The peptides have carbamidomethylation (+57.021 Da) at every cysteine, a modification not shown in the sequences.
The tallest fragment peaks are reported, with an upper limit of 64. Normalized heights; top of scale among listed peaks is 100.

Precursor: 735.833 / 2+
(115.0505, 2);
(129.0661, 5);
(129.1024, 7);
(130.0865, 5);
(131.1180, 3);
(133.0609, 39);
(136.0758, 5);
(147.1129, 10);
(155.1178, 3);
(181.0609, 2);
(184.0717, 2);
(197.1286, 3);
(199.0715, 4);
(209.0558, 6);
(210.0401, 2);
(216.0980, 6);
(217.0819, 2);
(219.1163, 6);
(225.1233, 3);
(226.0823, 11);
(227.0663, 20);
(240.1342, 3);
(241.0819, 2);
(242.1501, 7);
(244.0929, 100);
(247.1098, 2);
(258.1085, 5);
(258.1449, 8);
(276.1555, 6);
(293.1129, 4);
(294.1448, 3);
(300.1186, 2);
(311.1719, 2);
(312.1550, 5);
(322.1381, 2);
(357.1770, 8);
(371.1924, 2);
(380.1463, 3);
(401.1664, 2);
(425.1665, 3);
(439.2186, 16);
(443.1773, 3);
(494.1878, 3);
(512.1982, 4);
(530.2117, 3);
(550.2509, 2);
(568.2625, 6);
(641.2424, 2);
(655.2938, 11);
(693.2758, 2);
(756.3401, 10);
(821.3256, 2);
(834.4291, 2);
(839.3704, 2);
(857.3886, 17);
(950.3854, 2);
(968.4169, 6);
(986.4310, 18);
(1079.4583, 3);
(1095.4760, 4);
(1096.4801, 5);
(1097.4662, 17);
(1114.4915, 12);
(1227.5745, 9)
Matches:
#1 DQIQETTSEYEK	confident
Elemental formula: C61H95N15O27
Theoretical neutral mass: 1469.6522 Da
Bonds covered: 10 of 11
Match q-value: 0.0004
Protein's organism: Spodoptera frugiperda
Order not fixed by the main ion series: D1-Q2
Ion assignments:
147.1129 → y1
276.1555 → y2
439.2186 → y3
568.2625 → y4
655.2938 → y5
756.3401 → y6
857.3886 → y7
986.4310 → y8
1114.4915 → y9
1227.5745 → y10
244.0929 → b2
357.1770 → b3
129.1024 → y1-18
130.0865 → y1-17
258.1449 → y2-18
550.2509 → y4-18
839.3704 → y7-18
968.4169 → y8-18
1096.4801 → y9-18
1097.4662 → y9-17
226.0823 → b2-18
227.0663 → b2-17
216.0980 → a2
199.0715 → int. SE-18
217.0819 → int. SE
242.1501 → int. QI
258.1085 → int. QE
293.1129 → int. EY
371.1924 → int. IQE
380.1463 → int. SEY
136.0758 → Imm-Y

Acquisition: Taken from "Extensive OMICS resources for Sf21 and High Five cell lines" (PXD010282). Species listed for the study: Spodoptera frugiperda and Trichoplusia ni. Protein cleavage by trypsin. Processing: isotope clusters collapsed and converted to charge 1; other peaks left as measured.